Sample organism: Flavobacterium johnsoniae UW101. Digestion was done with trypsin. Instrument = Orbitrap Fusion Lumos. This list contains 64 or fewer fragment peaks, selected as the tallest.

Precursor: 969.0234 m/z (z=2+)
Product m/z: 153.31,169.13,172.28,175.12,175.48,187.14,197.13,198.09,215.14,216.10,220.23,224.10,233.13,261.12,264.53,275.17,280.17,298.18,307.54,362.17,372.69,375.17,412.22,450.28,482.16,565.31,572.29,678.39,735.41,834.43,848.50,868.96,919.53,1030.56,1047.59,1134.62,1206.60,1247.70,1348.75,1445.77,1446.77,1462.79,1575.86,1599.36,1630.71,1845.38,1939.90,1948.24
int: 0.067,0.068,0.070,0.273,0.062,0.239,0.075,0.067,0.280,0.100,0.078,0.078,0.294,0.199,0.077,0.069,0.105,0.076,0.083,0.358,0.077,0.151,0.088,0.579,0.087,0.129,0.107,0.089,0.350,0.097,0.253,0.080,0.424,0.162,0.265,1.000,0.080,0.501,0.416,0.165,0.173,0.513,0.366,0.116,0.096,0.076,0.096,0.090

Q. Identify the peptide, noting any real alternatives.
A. TLM[Oxidation]INTLSQALGLDFKR
Reliability: high

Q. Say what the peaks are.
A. 1134.62 [y10]; 450.28 [y3]; 1462.79 [y13]; 1247.70 [y11]; 919.53 [y8]; 1348.75 [y12]; 1575.86 [y14]; 362.17 [b3]; 735.41 [y6]; 233.13 [int(LM[Oxidation]-CO)]; 215.14 [b2]; 175.12 [y1]; 1047.59 [y9]; 848.50 [y7]; 187.14 [a2]; 261.12 [int(LM[Oxidation])]; 1446.77 [y13-NH3 M+1]; 1445.77 [y13-NH3]; 1030.56 [y9-NH3]; 375.17 [int(M[Oxidation]IN)]; 565.31 [y4]; 216.10 [int(NT)]; 678.39 [y5]; 298.18 [b3-CH4SO]; 197.13 [b2-H2O]; 198.09 [int(NT-H2O)]

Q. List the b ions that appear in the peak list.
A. b2 and b3.

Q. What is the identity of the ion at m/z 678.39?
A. That's y5 at m/z 678.39, in other words the last 5 residues (LDFKR), charge 1+.

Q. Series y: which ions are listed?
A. y1, y3, y4, y5, y6, y7, y8, y9, y10, y11, y12, y13 and y14.

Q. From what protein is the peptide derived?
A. ATPase associated with various cellular activities, AAA_3 (Fjoh_1950, A5FII6), residues 56 to 72.